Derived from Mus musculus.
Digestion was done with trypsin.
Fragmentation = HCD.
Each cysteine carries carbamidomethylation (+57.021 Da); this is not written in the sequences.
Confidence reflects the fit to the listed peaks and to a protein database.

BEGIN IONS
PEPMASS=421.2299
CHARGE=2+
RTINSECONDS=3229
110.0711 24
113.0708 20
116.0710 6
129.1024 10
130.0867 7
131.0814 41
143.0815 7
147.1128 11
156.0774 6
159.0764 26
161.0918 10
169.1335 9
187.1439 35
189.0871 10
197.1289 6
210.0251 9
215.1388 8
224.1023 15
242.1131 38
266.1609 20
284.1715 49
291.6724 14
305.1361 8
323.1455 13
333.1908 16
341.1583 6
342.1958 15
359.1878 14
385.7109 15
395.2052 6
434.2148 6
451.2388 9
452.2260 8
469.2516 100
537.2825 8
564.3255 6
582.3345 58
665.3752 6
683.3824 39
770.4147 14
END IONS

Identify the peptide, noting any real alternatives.
ASTLGQHK
Estimated confidence: 0.99
Not ruled out: n/a

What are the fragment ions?
  110.0711 imm. H
  129.1024 y1-H2O
  130.0867 y1-NH3
  131.0814 a2
  147.1128 y1
  159.0764 b2
  161.0918 int ST-CO
  187.1439 int TL-CO
  189.0871 int ST
  197.1289 int TL-H2O
  215.1388 int TL
  242.1131 b3-H2O
  266.1609 y2-H2O
  284.1715 y2
  291.6724 y5^2+
  323.1455 int GQH
  333.1908 y6-H2O^2+
  342.1958 y6^2+
  385.7109 y7^2+
  395.2052 y3-NH3
  451.2388 y4-H2O
  452.2260 y4-NH3
  469.2516 y4
  582.3345 y5
  665.3752 y6-H2O
  683.3824 y6
  770.4147 y7

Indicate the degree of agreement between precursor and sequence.
Against the calculated m/z of 421.2300, the error is -0.1 ppm.

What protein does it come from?
F-box-like/WD repeat-containing protein TBL1X (Tbl1x, Q9QXE7), residues 272 to 279 (shared; other genes: 1).

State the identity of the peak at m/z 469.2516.
m/z 469.2516 corresponds to y4, i.e. the last 4 residues (GQHK), charge 1+.